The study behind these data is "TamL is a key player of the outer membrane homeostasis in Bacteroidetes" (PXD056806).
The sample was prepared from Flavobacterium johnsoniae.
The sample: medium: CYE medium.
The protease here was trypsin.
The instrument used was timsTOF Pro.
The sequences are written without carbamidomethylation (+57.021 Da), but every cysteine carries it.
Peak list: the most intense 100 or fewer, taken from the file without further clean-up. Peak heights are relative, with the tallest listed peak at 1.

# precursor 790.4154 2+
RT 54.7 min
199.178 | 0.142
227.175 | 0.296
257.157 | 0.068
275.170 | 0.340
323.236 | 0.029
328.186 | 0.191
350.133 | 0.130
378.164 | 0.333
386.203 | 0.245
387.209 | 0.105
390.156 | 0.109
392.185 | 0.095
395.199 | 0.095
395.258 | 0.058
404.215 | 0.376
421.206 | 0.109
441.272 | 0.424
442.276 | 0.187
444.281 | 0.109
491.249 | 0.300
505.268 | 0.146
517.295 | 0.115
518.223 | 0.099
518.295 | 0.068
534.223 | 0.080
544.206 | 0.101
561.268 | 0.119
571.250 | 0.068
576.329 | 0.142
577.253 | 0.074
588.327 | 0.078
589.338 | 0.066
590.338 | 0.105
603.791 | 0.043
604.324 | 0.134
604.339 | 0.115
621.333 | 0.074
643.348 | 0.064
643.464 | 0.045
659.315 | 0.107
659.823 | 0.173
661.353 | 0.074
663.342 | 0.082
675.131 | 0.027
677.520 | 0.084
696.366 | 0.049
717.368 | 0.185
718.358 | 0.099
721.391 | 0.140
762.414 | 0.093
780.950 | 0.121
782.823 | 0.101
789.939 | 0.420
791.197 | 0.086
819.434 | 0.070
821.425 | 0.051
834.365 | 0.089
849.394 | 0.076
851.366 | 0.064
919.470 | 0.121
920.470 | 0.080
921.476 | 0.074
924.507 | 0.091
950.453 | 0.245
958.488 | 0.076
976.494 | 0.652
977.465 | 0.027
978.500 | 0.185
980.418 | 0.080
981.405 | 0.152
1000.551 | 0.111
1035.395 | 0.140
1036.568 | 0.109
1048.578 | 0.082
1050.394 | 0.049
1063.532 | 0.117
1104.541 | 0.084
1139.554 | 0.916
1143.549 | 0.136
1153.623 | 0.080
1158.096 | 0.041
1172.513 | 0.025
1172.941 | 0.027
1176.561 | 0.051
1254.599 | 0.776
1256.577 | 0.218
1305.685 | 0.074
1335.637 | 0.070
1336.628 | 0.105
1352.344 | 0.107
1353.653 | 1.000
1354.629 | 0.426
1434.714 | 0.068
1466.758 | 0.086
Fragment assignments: y12 1353.653; y10 1139.554; y11 1254.599; y9 976.494; b4 441.272; y3 404.215; y2 275.170; int VDY 378.164; int IVDY 491.249; b2 227.175; y3-H2O 386.203; int IVD 328.186; b4+i 442.276; y6 717.368; a2 199.178; y8 919.470; y10-H2O²⁺ 561.268; b10 1063.532; y4 517.295; b5 604.339; y3-H2O+i 387.209; y12-NH3 1336.628; b7 762.414; y13 1466.758; y8+i 920.470; y5 588.327; y9-H2O 958.488; b6 661.353; y8+2i 921.476; y12-H2O 1335.637; y4+i 518.295; b6-H2O 643.348
Candidate peptides:
1) IIVDYGTTEALEQK	firm
Chemical formula: C70H114N16O25 | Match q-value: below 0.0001 | From protein: LysR family transcriptional regulator, cyn operon transcriptional activator (SAMN05444388_101667, A0A1M5H272) | Position in protein: 121-134 | Measured neutral mass: 1578.816 Da | Order taken from the database: Q13-K14